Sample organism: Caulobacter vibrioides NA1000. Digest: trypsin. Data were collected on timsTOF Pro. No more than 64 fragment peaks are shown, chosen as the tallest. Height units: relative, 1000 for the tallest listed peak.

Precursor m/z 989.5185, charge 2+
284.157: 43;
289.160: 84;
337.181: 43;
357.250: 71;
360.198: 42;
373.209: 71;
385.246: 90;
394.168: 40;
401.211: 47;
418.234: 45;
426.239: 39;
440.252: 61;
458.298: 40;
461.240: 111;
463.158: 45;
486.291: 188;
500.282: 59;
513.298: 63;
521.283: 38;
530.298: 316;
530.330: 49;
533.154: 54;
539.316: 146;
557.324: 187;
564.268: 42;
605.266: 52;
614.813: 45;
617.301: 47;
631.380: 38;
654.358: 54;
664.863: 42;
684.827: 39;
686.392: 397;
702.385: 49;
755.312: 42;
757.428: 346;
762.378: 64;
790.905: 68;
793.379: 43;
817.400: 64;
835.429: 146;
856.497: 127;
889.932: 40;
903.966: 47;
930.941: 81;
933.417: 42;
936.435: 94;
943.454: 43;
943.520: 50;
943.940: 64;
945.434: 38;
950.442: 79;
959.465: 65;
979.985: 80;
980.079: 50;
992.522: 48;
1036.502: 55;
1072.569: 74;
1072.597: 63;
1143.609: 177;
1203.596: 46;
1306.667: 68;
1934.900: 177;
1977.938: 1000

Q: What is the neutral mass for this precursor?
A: Applying (m/z − 1.00728) × 2 yields 1977.022 Da.

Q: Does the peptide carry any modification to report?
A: None.

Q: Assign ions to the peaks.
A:
  289.160 y2 +NR
  530.298 y4 +QI
  686.392 y6 +GV
  757.428 y7 +A
  856.497 y8 +V
  943.520 y9 +S
  1072.569 y10 +E
  1143.609 y11 +A
  1306.667 y12 +Y
  385.246 b4
  486.291 b5 +T
  557.324 b6 +A
  835.429 b8 +DY
  539.316 b6-H2O
  817.400 b8-H2O
  1203.596 b12-H2O
  357.250 a4
  458.298 a5

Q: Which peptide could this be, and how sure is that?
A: TAVLTADYAESVAGVQINR (0.99)

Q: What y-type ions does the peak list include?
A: y2, y4, y6, y7, y8, y9, y10, y11 and y12.

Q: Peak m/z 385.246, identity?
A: m/z 385.246 represents b4, namely the first 4 residues (TAVL), charge 1+.

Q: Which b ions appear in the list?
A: b4, b5, b6 and b8.

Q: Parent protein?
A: 3-ketoacyl-CoA thiolase (CCNA_00075, A0A0H3C565), residues 71 to 89.